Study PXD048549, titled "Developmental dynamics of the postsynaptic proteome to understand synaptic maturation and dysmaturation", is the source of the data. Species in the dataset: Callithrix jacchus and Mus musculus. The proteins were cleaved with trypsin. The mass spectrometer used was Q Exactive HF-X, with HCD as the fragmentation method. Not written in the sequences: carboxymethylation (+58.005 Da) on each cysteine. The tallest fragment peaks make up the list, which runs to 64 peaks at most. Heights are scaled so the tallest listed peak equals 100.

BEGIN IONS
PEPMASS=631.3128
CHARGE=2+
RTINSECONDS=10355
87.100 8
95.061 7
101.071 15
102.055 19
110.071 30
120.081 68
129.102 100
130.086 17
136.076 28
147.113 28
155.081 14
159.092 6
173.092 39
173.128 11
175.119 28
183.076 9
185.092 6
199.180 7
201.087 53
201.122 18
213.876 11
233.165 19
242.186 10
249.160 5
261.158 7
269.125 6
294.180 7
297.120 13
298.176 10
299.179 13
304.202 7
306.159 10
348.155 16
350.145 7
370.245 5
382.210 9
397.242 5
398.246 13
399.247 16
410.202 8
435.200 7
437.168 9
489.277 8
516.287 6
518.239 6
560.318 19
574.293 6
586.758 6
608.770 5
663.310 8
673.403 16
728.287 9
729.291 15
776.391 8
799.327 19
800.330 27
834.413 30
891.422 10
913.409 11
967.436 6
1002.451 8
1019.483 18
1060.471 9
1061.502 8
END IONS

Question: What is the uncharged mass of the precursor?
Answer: In daltons, 1260.611, from (m/z − 1.00728) × 2.

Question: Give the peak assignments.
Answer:
ion	m/z
y1 +R	175.119
y4 +QSV	489.277
y5 +A	560.318
y6 +I	673.403
y7 +C	834.413
b2 +EA	201.087
b2-H2O	183.076
b4-H2O	297.120
b5-H2O	410.202
a1	102.055
a2	173.092
imm Q	101.071

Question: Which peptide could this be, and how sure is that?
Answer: EAGGLCIAQSVR
ID confidence: almost certain, 99%
Close rivals: none found